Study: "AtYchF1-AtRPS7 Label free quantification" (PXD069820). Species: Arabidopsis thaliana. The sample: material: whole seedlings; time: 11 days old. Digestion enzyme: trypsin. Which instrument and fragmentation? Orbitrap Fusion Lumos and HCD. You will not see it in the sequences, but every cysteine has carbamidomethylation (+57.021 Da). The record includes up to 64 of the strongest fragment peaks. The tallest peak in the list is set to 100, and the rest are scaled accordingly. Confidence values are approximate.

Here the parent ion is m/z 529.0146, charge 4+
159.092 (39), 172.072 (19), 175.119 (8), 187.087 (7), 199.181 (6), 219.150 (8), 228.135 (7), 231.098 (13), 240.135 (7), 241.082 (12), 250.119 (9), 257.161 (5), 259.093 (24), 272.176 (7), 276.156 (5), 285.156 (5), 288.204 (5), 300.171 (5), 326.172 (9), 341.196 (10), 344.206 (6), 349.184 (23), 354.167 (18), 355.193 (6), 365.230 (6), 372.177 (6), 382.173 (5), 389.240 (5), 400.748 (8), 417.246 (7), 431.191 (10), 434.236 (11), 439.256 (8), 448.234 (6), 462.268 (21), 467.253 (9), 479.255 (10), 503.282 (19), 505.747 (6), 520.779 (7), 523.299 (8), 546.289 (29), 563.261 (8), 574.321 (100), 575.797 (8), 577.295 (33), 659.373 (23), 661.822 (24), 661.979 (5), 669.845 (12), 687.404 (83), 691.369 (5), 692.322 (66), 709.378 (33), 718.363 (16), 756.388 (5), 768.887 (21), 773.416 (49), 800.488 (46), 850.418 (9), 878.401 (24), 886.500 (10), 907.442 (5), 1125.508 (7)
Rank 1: IWNYTLGDGKQEEFKER
Confidence in the match: good, 90%
Theoretical neutral mass: 2112.0276 Da
Explained intensity: 14%
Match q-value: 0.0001
Interpreted peaks:
175.119  y(1)
575.797  y(9)(2+)
661.822  y(11)(2+)
718.363  y(12)(2+)
768.887  y(13)(2+)
850.418  y(14)(2+)
907.442  y(15)(2+)
300.171  b(2)
272.176  a(2)
159.092  imm W
Another precursor seems to contribute: EEIIANLEK (2+), giving b(2) 259.093, y(2) 276.156, b(3) 372.177, y(3) 389.240, y(4) 503.282, y(5) 574.321, y(6) 687.404, y(7) 800.488